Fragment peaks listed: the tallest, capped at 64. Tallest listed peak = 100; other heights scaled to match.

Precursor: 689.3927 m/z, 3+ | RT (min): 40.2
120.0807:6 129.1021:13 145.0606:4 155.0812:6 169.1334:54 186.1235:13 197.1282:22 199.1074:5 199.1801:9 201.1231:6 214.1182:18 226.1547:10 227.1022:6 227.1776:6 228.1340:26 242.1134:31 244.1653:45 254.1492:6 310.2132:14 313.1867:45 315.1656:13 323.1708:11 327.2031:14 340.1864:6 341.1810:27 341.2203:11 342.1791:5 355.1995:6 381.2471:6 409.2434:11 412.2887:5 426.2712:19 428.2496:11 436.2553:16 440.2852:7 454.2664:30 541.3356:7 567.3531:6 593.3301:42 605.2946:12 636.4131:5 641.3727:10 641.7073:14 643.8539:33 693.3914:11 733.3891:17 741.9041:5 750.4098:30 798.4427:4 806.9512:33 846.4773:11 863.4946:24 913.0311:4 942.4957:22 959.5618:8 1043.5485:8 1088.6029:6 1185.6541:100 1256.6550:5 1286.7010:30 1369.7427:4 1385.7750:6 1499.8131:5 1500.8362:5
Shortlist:
1. SGPVLINVTPELLKTMEPK (high)
Elemental formula: C93H160N22O28S | Precursor mass error: +3.4 ppm | Matched intensity: 90% | Backbone bonds with an ion: 14 of 18
Peak annotations: 129.1021 -> y1-H2O | 145.0606 -> b2 | 155.0812 -> GP internal | 169.1334 -> PV-CO internal | 197.1282 -> PV internal | 199.1074 -> TP internal | 199.1801 -> LI-CO internal | 201.1231 -> VT internal | 214.1182 -> a3 | 226.1547 -> y2-H2O | 227.1022 -> PE internal | 227.1776 -> LI internal | 228.1340 -> IN internal | 242.1134 -> b3 | 244.1653 -> y2 | 254.1492 -> GPV internal | 310.2132 -> PVL internal | 313.1867 -> a4 | 315.1656 -> NVT internal | 323.1708 -> b4-H2O | 327.2031 -> INV internal | 340.1864 -> PEL internal | 341.1810 -> b4 | 341.2203 -> LIN internal | 355.1995 -> y3-H2O | 426.2712 -> a5 | 428.2496 -> INVT internal | 436.2553 -> b5-H2O | 440.2852 -> VLIN internal | 454.2664 -> b5 | 567.3531 -> b6 | 593.3301 -> y10²⁺ | 605.2946 -> y5 | 641.3727 -> y17³⁺ | 641.7073 -> y17³⁺ iso1 | 643.8539 -> y11²⁺ | 693.3914 -> y12²⁺ | 733.3891 -> y6 | 741.9041 -> y13-NH3²⁺ | 750.4098 -> y13²⁺ | 798.4427 -> y14-NH3²⁺ | 806.9512 -> y14²⁺ | 846.4773 -> y7 | 863.4946 -> y15²⁺ | 913.0311 -> y16²⁺ | 959.5618 -> y8 | 1088.6029 -> y9 | 1185.6541 -> y10 | 1286.7010 -> y11 | 1385.7750 -> y12 | 1499.8131 -> y13

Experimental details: Sample source (organism): Akkermansia muciniphila ATCC BAA-835. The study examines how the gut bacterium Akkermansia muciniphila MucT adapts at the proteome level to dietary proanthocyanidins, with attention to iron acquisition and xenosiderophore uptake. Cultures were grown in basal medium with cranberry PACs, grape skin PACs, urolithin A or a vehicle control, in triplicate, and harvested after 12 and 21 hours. Sample details: strain: MucT (ATCC BAA-835); material: cells; medium: basal medium; treatment: vehicle control; time: 21 h. Digestion was done with trypsin. Spectra were recorded on Orbitrap Exploris 480 using HCD fragmentation.